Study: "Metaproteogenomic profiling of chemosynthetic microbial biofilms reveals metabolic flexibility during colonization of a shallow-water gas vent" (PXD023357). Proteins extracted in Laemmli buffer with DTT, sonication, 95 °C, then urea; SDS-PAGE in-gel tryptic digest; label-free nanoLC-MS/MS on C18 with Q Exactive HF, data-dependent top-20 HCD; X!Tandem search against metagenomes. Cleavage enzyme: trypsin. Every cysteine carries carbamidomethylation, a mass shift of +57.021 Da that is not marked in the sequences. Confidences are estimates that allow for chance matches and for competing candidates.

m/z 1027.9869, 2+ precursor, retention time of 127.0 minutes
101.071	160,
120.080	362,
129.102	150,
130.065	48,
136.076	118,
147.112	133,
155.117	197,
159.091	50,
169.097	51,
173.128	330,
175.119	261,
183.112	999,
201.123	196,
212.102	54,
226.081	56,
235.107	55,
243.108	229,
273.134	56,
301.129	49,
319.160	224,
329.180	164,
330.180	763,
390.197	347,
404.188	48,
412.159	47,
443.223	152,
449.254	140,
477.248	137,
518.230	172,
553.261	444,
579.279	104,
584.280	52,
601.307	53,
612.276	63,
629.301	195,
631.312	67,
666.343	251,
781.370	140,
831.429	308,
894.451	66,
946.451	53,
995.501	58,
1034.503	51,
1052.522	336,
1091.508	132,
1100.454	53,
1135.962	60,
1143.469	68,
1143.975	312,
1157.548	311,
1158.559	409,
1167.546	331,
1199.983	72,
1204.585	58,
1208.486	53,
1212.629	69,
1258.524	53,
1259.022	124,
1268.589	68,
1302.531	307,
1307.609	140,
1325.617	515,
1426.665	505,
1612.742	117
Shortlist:
1) SIQNWTGTN[+0.9840]GTLDIYAGDK [very high, 99%]
Modifications: deamidation on N9; Formula: C89H135N23O33; Monoisotopic mass: 2053.9593 Da; Mass error: -0.0 ppm; Matched intensity: 58%; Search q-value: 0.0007; Observed mass: 2053.959 Da
Peak annotations: [(147.112, "y1"), (319.160, "y3"), (390.197, "y4"), (553.261, "y5"), (666.343, "y6"), (781.370, "y7"), (894.451, "y8"), (995.501, "y9"), (1052.522, "y10"), (1167.546, "y11"), (584.280, "y11^2+"), (1268.589, "y12"), (1325.617, "y13"), (1426.665, "y14"), (1612.742, "y15"), (201.123, "b2"), (329.180, "b3"), (443.223, "b4"), (629.301, "b5"), (129.102, "y1-18"), (1034.503, "y10-18"), (1307.609, "y13-18"), (183.112, "b2-18"), (612.276, "b5-17"), (173.128, "a2"), (601.307, "a5"), (235.107, "internal-YA"), (243.108, "internal-QN"), (273.134, "internal-NW-28"), (301.129, "internal-NW"), (101.071, "imm. Q"), (136.076, "imm. Y"), (159.091, "imm. W")]